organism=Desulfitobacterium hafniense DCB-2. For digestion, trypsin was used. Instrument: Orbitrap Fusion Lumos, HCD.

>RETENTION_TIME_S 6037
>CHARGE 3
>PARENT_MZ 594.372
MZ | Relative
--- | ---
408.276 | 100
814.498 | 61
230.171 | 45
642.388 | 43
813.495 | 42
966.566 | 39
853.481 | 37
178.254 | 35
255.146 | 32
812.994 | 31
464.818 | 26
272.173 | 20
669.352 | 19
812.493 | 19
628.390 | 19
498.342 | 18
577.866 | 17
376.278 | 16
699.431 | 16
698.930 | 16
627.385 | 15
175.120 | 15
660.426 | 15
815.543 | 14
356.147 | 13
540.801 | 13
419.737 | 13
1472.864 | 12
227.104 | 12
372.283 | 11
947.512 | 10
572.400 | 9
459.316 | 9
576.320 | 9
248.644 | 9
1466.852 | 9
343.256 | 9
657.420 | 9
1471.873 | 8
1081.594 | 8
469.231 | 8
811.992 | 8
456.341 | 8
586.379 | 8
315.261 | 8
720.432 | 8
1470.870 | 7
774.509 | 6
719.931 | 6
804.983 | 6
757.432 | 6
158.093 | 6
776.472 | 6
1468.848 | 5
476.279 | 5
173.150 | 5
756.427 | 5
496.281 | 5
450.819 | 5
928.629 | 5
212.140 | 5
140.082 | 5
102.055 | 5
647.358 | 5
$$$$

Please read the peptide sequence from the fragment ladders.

Precursor at m/z 594.372 and 3+, hence neutral mass 1780.094 Da.

The y ladder begins at 19.018 (water plus a proton) and is read from the C-terminus:
y1 175.120: +156.102 = R
y2 272.173: +97.053 = P
y4 498.342: +226.169 = possibly L/I + L/I
y5 627.385: +129.043 = E
y6 756.427: +129.042 = E
y7 853.481: +97.054 = P
y8 966.566: +113.085 = L/I
y9 1081.594: +115.028 = D
What remains between the final y ion and the whole peptide (MH+)? 699.51 = a gap consistent with K(+229.16) + L/I, after taking off the terminal +229.16

b-ion series, N-terminus onward, starting at 1.007 (a proton):
b1 343.256: +342.249 = L/I with the terminal +229.16
b3 815.543: +472.287 = a gap consistent with D + K(+229.16)
b4 928.629: +113.086 = L/I

The complement of y 1081.594 lies 357.26 from b 343.256: K(+229.16)

Result: [TMT6plex]-LK[TMT6plex]DLPEE(226.169 Da)PR, incomplete where a mass is shown. Read L as L or I.

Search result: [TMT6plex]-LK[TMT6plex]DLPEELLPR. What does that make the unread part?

226.169 Da is LL, whose residues add up to 226.168.
The whole peptide comes to 1780.086 Da, against 1780.094 measured.

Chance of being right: 99%
Annotation: 102.055 (immonium E) | 158.093 (y1-NH3) | 175.120 (y1) | 227.104 (PE internal) | 230.171 (cleaved tag) | 255.146 (y2-NH3) | 272.173 (y2) | 315.261 (a1) | 343.256 (b1) | 356.147 (PEE internal) | 408.276 (b3 2+) | 464.818 (b4 2+) | 469.231 (LPEE internal) | 498.342 (y4) | 577.866 (b6 2+) | 586.379 (K[TMT6plex]DL internal) | 627.385 (y5) | 642.388 (b7 2+) | 698.930 (b8 2+) | 699.431 (b8 2+ isotope) | 719.931 (y10 2+) | 720.432 (y10 2+ isotope) | 756.427 (y6) | 815.543 (b3) | 853.481 (y7) | 928.629 (b4) | 966.566 (y8) | 1081.594 (y9)